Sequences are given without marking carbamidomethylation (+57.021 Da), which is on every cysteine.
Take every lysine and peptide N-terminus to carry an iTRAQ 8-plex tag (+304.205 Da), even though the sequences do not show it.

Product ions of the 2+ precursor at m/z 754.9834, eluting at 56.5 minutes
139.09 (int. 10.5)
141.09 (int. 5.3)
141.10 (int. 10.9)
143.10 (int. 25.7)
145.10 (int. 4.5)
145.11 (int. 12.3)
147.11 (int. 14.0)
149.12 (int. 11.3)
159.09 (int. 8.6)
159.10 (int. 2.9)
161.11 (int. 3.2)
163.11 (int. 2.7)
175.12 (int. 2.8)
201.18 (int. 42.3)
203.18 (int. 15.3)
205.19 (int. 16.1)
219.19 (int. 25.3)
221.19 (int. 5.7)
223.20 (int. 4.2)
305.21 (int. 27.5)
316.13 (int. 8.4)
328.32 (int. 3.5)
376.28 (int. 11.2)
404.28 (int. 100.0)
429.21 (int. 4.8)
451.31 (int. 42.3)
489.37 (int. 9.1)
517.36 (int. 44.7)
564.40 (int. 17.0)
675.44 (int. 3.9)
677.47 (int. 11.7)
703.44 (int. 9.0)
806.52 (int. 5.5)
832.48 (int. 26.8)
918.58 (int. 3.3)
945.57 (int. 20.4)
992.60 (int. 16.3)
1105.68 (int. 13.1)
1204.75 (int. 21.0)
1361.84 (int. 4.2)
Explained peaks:
- 451.31: y1
- 564.40: y2
- 677.47: y3
- 806.52: y4
- 992.60: y5
- 1105.68: y6
- 404.28: b1
- 517.36: b2
- 703.44: b3
- 832.48: b4
- 945.57: b5
- 376.28: a1
- 489.37: a2
- 675.44: a3
- 316.13: int. WE
- 429.21: int. IWE
- 159.09: imm. W
- 305.21: whole tag
ID: VIWELIK
Confidence in the match: confident
Other candidates: nothing close
Formula: C59[13C]14H121N15[15N]2O16 | Calculated monoisotopic mass: 1507.9588 Da | Error: -4.3 ppm | Intensity explained: 61% | Bonds covered: 6 of 6 | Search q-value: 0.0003 | Observed mass: 1507.952 Da | Order taken from the database: none

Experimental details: Enzyme used for proteolysis: trypsin. Instrument for these spectra: Q Exactive.